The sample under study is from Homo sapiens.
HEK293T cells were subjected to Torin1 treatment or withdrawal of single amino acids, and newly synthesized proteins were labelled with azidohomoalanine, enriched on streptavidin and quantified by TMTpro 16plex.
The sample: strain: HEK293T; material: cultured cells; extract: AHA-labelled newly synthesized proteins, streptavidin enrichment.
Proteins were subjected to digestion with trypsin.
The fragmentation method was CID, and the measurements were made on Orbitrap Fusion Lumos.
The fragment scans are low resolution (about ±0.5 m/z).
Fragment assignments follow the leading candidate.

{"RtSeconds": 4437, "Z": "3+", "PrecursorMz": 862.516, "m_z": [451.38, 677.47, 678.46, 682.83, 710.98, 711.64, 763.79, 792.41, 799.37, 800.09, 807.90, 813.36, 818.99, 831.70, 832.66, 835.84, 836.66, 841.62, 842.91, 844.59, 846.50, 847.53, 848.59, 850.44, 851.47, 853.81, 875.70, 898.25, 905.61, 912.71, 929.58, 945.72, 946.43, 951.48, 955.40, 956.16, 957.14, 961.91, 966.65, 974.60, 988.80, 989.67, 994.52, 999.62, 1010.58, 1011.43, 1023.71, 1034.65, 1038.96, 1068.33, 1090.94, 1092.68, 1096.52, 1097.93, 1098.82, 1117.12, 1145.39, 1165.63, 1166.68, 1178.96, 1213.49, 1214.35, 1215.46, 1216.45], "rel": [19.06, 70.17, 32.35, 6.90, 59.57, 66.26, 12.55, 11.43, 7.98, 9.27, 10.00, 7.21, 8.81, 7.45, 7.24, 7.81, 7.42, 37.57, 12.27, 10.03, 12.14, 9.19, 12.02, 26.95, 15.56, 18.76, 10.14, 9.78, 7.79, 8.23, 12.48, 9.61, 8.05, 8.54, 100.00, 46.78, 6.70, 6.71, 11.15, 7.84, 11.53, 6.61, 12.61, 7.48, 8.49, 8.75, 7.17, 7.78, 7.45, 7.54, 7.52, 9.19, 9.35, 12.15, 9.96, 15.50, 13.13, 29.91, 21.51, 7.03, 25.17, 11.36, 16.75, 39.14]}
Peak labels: y1+ 451.38, y3+ 677.47, y3+ iso1 678.46, b7++ 710.98, y4+ 792.41, y8++ 799.37, b5+ 875.70, y5+ 905.61, y10++ 912.71, b11++ 955.40, b6+ 988.80, b6+ iso1 989.67, b13++ 1068.33, y13++ 1090.94, y7+ 1165.63, y7+ iso1 1166.68
Peptide call: (+304.21)-TINEILK(+304.21)PYIDPEK(+304.21)
Probability: 0.99
Also possible: none close
PTMs: a TMTpro tag on the N-terminus, a TMTpro tag on K7 and a TMTpro tag on K14 | Molecular formula: C101[13C]21H200N20[15N]6O33 | Explained intensity: 38% | Backbone bonds with an ion: 9 of 13 | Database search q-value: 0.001 | Organism: Homo sapiens | Observed mass: 2584.526 Da